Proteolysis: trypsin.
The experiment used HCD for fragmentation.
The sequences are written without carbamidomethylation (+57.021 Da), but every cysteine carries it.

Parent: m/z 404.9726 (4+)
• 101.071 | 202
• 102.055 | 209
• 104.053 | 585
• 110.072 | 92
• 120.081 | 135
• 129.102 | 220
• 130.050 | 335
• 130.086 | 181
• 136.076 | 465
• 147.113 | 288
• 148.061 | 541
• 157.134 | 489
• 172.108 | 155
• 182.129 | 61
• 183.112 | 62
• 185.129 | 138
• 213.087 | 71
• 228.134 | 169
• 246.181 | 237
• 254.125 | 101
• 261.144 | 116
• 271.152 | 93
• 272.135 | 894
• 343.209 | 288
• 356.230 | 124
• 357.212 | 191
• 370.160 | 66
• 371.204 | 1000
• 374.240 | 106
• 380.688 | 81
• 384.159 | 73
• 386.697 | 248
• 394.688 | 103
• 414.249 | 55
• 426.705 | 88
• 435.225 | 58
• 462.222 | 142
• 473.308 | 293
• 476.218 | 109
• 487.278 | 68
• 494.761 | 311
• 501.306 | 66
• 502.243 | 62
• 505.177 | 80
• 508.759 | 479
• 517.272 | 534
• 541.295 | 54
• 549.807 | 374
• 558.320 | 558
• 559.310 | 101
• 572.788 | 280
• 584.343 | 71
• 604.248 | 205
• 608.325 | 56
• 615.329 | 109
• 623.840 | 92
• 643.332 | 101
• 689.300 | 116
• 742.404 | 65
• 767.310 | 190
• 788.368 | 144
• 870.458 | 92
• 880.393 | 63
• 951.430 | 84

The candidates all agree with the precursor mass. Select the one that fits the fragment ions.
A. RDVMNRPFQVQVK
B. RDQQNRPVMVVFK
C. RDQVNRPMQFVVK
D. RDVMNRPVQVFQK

A = RDVMNRPFQVQVK. Series b and y, matched ions: 13 for A, 2 for B, 3 for C and 9 for D.

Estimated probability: 99%
Peak assignments: immonium Q (101.07), immonium M (104.05), immonium F (120.08), y1-H2O (129.10), y1-NH3 (130.09), y1 (147.11), internal QV (228.13), y2 (246.18), b2-H2O (254.13), internal NR (271.15), b2 (272.14), a3 (343.21), y3-H2O (356.23), y3-NH3 (357.21), b3 (371.20), y3 (374.24), b6++ (386.70), b7++ (435.23), y4 (473.31), b4 (502.24), b8++ (508.76), y9-NH3++ (549.81), y9++ (558.32), b9++ (572.79), y5-NH3 (584.34), y10-NH3++ (615.33), y10++ (623.84)